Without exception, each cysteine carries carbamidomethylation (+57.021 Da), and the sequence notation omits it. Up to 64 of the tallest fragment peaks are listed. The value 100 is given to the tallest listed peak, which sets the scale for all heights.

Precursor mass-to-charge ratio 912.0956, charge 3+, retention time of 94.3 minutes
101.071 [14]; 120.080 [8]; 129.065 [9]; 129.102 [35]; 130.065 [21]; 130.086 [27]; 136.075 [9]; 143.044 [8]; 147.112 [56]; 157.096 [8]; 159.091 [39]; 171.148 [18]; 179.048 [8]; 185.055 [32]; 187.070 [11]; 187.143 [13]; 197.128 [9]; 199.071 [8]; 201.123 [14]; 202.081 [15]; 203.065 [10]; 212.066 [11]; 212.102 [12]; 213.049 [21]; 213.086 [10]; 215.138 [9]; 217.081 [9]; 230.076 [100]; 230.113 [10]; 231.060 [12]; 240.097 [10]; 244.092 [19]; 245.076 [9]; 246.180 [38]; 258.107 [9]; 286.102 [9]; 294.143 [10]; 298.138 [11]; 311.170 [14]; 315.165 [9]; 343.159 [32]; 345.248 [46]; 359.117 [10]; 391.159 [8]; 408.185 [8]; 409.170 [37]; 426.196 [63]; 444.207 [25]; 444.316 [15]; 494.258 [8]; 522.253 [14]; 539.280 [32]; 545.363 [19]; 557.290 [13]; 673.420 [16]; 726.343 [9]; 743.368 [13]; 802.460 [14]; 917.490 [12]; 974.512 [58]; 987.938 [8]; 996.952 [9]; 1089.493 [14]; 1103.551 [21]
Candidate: DNLTLWTSDAGVDDQEGN[Deamidated]EQTVVVK
Estimated confidence: near certain, 99%
Calculated monoisotopic mass: 2733.2617 Da
Share of listed intensity explained: 82%
Bonds covered: 15 of 24
Order not fixed by the main ion series: D1-N2, T7-Q15
Fragment matches:
immonium Q	101.07
int(AG)	129.07
y1-18	129.10
y1-17	130.09
y1	147.11
int(GV)	157.10
immonium W	159.09
int(SD-18)	185.06
int(DA)	187.07
int(LT-28)	187.14
int(LT-18)	197.13
int(TV)	201.12
a2	202.08
int(SD)	203.07
b2-18	212.07
int(QT-18)	212.10
b2-17	213.05
int(LT)	215.14
int(N[Deamidated]E-28)	217.08
b2	230.08
int(QT)	230.11
int(DD)	231.06
int(QE-18)	240.10
int(DQ)	244.09
int(N[Deamidated]E)	245.08
y2	246.18
int(QE)	258.11
a3	315.17
b3	343.16
y3	345.25
int(DDQ)	359.12
b4-18	426.20
b4	444.21
y4	444.32
b5-18	539.28
y5	545.36
b5	557.29
y6	673.42
b6-17	726.34
b6	743.37
y7	802.46
y8	917.49
y9	974.51
y19-17^2	987.94
y20^2	1089.49
y10	1103.55

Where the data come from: This one is from Brugia malayi. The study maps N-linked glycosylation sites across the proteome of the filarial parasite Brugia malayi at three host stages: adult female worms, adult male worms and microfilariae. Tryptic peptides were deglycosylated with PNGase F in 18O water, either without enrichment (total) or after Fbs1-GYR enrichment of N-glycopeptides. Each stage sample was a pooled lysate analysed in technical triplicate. Proteins were digested with trypsin. Fragmentation: HCD; instrument: Q Exactive.